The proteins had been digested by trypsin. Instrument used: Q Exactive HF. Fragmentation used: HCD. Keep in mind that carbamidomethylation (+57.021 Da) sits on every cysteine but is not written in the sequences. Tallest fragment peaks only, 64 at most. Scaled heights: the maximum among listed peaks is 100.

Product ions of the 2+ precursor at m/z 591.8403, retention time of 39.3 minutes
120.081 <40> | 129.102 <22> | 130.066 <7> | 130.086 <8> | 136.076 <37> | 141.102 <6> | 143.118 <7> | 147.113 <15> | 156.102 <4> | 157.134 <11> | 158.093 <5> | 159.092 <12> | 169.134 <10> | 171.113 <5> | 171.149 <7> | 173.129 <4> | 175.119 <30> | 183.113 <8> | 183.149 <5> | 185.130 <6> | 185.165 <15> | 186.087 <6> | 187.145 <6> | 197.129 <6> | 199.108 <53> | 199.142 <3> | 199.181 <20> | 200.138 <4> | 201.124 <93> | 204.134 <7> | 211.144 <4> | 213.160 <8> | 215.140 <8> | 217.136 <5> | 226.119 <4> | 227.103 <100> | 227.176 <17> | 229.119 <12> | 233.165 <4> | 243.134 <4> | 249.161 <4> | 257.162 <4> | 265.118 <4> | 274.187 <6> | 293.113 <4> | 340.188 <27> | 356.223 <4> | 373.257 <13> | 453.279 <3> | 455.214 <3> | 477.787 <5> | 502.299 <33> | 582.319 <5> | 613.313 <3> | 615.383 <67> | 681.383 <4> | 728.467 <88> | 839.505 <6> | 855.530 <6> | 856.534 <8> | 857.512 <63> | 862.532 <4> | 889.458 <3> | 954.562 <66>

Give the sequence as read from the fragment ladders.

A precursor at m/z 591.8403 with charge 2+ means a neutral mass of 1181.666 Da.

y ions read from the C-terminal end; the starting point is water plus a proton (19.018):
y1 175.119: +156.101 = R
y2 274.187: +99.068 = V
y3 373.257: +99.070 = V
y4 502.299: +129.042 = E
y5 615.383: +113.084 = L/I
y6 728.467: +113.084 = L/I
y7 857.512: +129.045 = E
y8 954.562: +97.050 = P
What is left from the last y ion to MH+: 228.11 = possibly D + L/I, or E + V, or M + P

b ions, from the N-terminus, starting at a proton (1.007):
b2 229.119: +228.112 = possibly D + L/I, or E + V, or M + P
b4 455.214: +226.095 = possibly E + P
b6 681.383: +226.169 = possibly L/I + L/I

Result: <228.112>PELLEVVR, incomplete where a mass is shown. L stands for leucine or isoleucine, which have the same mass.

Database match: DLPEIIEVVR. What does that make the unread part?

DL weighs 228.111, for the gap of 228.112.
Its calculated mass is 1181.666 Da, and the precursor gives 1181.666.

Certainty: confident, 99%
Identified fragments:
- 175.119: y1
- 274.187: y2
- 373.257: y3
- 502.299: y4
- 615.383: y5
- 728.467: y6
- 857.512: y7
- 954.562: y8
- 477.787: y8^2+
- 229.119: b2
- 455.214: b4
- 681.383: b6
- 158.093: y1-NH3
- 257.162: y2-NH3
- 839.505: y7-H2O
- 201.124: a2
- 183.149: internal LP-CO
- 199.108: internal PE-CO
- 199.181: internal II-CO
- 211.144: internal LP
- 215.140: internal EI-CO
- 227.103: internal PE
- 227.176: internal II
- 243.134: internal EI
- 340.188: internal LPE